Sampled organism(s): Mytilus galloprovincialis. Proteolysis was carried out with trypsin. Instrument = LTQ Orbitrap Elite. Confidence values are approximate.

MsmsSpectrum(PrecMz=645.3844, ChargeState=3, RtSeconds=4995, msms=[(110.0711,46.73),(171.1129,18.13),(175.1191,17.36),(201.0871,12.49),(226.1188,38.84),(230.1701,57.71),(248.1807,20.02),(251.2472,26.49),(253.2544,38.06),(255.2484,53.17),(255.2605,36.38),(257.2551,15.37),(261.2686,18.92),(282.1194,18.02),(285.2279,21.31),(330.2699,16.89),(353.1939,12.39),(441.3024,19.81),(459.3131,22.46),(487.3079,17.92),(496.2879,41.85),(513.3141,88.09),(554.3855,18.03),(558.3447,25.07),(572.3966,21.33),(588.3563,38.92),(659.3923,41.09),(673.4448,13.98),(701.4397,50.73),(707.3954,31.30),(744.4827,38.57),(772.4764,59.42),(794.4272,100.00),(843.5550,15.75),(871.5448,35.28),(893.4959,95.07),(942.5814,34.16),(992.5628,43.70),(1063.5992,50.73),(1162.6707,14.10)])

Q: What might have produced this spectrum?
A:
- LTK(+229.16)EAVAVVSGHPQIR 0.99

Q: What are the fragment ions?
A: 110.07 Imm-H; 171.11 internal-AV; 175.12 y1; 201.09 internal-EA; 226.12 internal-PQ; 230.17 intact tag; 282.12 internal-SGH; 441.30 internal-TK(+229.16)-H2O; 459.31 internal-TK(+229.16); 487.31 internal-K(+229.16)E; 496.29 y4-NH3; 513.31 y4; 554.39 b3-H2O; 558.34 internal-K(+229.16)EA; 572.40 b3; 588.36 internal-TK(+229.16)E; 659.39 internal-TK(+229.16)EA; 673.44 a4; 701.44 b4; 707.40 y6; 744.48 a5; 772.48 b5; 794.43 y7; 843.56 a6; 871.54 b6; 893.50 y8; 942.58 b7; 992.56 y9; 1063.60 y10; 1162.67 y11

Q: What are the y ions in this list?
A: y1, y4, y6, y7, y8, y9, y10 and y11.

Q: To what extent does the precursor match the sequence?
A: The deviation from the calculated m/z of 645.3843 is +0.1 ppm.

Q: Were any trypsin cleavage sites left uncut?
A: The enzyme failed to cut after K3, giving a count of 1.

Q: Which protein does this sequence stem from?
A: Vitellogenin (MGAL_10B083961, A0A8B6F3S5), residues 1962 to 1977.